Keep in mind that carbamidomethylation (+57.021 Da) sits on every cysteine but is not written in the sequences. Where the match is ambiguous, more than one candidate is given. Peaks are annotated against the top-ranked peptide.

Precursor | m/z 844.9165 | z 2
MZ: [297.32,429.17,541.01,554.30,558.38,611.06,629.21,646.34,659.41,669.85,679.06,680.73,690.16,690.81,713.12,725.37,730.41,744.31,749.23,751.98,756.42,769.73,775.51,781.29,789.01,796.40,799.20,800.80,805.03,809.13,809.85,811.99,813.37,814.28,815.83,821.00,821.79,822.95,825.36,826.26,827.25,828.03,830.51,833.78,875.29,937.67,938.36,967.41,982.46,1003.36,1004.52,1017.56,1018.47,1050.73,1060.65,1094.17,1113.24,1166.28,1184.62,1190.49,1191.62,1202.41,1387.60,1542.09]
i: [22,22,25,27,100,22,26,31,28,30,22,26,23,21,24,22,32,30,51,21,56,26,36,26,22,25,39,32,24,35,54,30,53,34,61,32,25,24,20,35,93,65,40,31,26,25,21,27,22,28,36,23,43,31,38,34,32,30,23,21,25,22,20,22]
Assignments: 429.17: b4, 558.38: y5, 629.21: b6, 725.37: b8-H2O, 744.31: y7, 796.40: b9-H2O, 875.29: y8, 1003.36: y10, 1060.65: y11, 1184.62: b13-H2O, 1202.41: b13
Proposed sequence: EAVEAEGGAMSVAALQR
Confidence: strong
Next best: none in contention
Elemental formula: C69H117N21O26S | Precursor mass error: -0.9 ppm | Bonds covered: 7 of 16 | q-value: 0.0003 | From protein: Uncharacterized protein (KP509_21G072300, A0A8T2SBT5) | Location: 374-390 | Observed mass: 1687.818 Da

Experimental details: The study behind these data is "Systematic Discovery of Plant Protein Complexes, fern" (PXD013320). Origin (species): Ceratopteris richardii. Experimental condition: run type: fraction series; material: frond extract; extract: native extract, size exclusion chromatography. Cleaved with trypsin. MS used: Orbitrap Fusion. Fragment masses are of low resolution, good to about 0.5 m/z.